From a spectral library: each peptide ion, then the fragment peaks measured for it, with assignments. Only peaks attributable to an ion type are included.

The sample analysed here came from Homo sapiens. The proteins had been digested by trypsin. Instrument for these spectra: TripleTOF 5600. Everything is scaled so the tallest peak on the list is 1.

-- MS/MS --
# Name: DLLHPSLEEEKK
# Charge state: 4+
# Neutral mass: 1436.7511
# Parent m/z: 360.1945
Peak m/z, intensity, Annotation
86.10, 0.26, imm. L/I
102.06, 0.13, imm. E
110.07, 0.17, imm. H
129.10, 0.10, y(1)-18
130.09, 0.09, y(1)-17
147.11, 0.19, y(1)
185.09, 0.09, internal-PS
201.12, 1.00, a(2)
235.12, 0.12, internal-HP
251.15, 0.60, internal-LH
258.14, 0.11, y(4)-18^2
275.21, 0.19, y(2)
320.50, 0.07, y(8)^3
366.20, 0.15, y(9)^3
403.89, 0.43, y(10)^3
404.26, 0.08, y(3)
471.25, 0.17, y(8)-18^2
479.27, 0.08, b(4)
480.26, 0.65, y(8)^2
515.27, 0.10, y(4)-18
533.30, 0.22, y(4)
548.79, 0.10, y(9)^2
662.34, 0.13, y(5)
685.30, 0.09, internal-PSLEEE
775.42, 0.17, y(6)
862.45, 0.31, y(7)
Estimated probability: 0.99

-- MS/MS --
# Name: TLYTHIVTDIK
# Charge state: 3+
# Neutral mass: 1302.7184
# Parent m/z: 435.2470
Peak m/z, intensity, Annotation
86.09, 0.16, imm. L/I
110.07, 0.05, imm. H
130.08, 0.07, y(1)-17
136.08, 0.07, imm. Y
147.11, 0.08, y(1)
187.14, 1.00, a(2)
215.14, 0.20, b(2)
260.20, 0.66, y(2)
265.12, 0.06, internal-YT
352.20, 0.05, internal-THI
413.25, 0.17, y(7)^2
429.56, 0.06, prec-17^3
451.27, 0.05, internal-THIV
463.77, 0.14, y(8)^2
476.27, 0.18, y(4)
522.77, 0.05, b(9)^2
536.30, 0.05, y(9)-18^2
545.31, 0.96, y(9)^2
575.34, 0.21, y(5)
601.84, 0.17, y(10)^2
688.42, 0.13, y(6)
729.39, 0.05, b(6)
825.48, 0.09, y(7)
Estimated probability: 0.99

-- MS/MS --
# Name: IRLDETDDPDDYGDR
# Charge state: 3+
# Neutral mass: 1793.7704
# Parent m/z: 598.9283
Peak m/z, intensity, Annotation
213.09, 0.23, internal-DP
231.06, 0.08, internal-DD
270.19, 0.10, b(2)
332.11, 0.08, internal-TDD
347.17, 0.46, y(3)
383.28, 0.09, b(3)
413.21, 0.10, b(7)-18^2
419.18, 0.63, y(7)^2
498.30, 0.70, b(4)
510.23, 1.00, y(4)
625.25, 0.73, y(5)
627.34, 0.30, b(5)
710.39, 0.07, b(6)-18
711.37, 0.09, b(6)-17
728.38, 0.13, b(6)
740.29, 0.84, y(6)
819.33, 0.23, y(7)-18
837.34, 0.80, y(7)
843.42, 0.36, b(7)
941.43, 0.13, b(8)-17
958.44, 0.69, b(8)
1285.54, 0.12, b(11)
Estimated probability: 0.99